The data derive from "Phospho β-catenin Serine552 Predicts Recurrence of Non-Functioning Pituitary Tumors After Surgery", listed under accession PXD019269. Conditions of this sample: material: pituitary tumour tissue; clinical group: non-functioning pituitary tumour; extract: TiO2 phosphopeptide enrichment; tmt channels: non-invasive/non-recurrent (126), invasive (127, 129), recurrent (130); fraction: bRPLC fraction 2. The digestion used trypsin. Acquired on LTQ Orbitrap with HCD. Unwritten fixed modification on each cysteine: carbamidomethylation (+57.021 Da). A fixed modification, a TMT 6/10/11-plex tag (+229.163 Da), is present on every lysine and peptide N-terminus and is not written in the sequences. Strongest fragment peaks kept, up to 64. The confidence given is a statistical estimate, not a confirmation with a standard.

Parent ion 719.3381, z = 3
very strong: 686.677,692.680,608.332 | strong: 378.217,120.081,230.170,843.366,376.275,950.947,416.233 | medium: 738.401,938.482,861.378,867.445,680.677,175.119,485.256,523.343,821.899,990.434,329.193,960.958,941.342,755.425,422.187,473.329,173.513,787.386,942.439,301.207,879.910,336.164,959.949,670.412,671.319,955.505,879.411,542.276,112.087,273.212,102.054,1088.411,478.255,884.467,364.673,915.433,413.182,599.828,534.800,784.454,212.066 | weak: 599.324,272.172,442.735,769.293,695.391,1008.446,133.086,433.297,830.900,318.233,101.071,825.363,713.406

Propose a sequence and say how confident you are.
* ADS(+79.97)GEGDFLAEGGGVRGPR (99%)

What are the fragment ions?
y1: 175.119
y2: 272.172
y3: 329.193
y8: 755.425
y8(2+): 378.217
y9: 884.467
y9(2+): 442.735
y10: 955.505
y10(2+): 478.255
y11(2+): 534.800
y12(2+): 608.332
y16(2+): 787.386
b1: 301.207
b2: 416.233
b5: 769.293
b7: 941.342
b8: 1088.411
y8-17: 738.401
y9-17: 867.445
y10-17: 938.482
y12-18(2+): 599.324
y17-98(2+): 821.899
y18-98(2+): 879.411
b3-98: 485.256
b4-98: 542.276
b5-98: 671.319
b7-98: 843.366
b8-98: 990.434
a1: 273.212
precursor-98(3+): 686.677
immonium E: 102.054
immonium R-17: 112.087
immonium F: 120.081
cleaved tag: 230.170
y12-18(2+)+i: 599.828
y18-98(2+)+i: 879.910

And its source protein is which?
Fibrinogen alpha chain (FGA, P02671), residues 20 to 38.

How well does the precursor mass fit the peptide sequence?
Using the theoretical m/z of 719.3372, one obtains an error of +1.2 ppm.

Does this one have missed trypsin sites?
1 (after R16).

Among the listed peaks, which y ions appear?
y1, y2, y3, y8, y9, y10, y11, y12 and y16.